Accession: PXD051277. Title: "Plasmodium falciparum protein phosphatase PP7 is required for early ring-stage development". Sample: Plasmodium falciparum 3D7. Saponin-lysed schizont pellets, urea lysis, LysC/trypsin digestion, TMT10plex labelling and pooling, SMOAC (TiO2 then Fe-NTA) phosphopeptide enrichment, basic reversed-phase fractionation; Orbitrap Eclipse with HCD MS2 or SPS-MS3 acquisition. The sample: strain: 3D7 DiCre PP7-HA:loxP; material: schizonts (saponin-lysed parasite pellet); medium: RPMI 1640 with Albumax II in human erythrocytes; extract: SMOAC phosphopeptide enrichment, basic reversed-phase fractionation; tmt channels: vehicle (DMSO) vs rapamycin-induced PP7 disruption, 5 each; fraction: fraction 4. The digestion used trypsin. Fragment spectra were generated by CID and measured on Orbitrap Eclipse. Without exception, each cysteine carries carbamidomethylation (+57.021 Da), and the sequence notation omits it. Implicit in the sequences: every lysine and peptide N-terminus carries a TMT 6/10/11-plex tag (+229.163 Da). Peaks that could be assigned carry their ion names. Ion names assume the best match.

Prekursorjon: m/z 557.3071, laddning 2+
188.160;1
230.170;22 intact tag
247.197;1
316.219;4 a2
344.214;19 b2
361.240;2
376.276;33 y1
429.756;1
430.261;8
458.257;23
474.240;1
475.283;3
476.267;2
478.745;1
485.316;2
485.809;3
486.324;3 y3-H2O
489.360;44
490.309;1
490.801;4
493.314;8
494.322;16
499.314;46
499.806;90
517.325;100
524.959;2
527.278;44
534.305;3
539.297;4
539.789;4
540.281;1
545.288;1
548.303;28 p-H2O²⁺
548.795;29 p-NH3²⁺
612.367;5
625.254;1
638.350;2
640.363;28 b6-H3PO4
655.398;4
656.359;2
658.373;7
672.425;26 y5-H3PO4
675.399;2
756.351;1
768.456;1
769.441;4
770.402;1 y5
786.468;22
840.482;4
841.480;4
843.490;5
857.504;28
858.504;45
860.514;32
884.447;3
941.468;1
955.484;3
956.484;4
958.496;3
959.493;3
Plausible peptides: {"GGVS(ph)GAK": "85%"}
Modifications: phosphorylation on S4 | Calculated mass: 1112.5997 Da | Bond coverage: 2 of 6 | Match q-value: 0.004 | Source protein: Dihydroorotate dehydrogenase (quinone), mitochondrial (PFF0160c, Q08210) | Residues: 474-480 | Organism: Plasmodium falciparum | Precursor neutral mass: 1112.600 Da | Residues the ladder does not order: G1-G2, V3-A6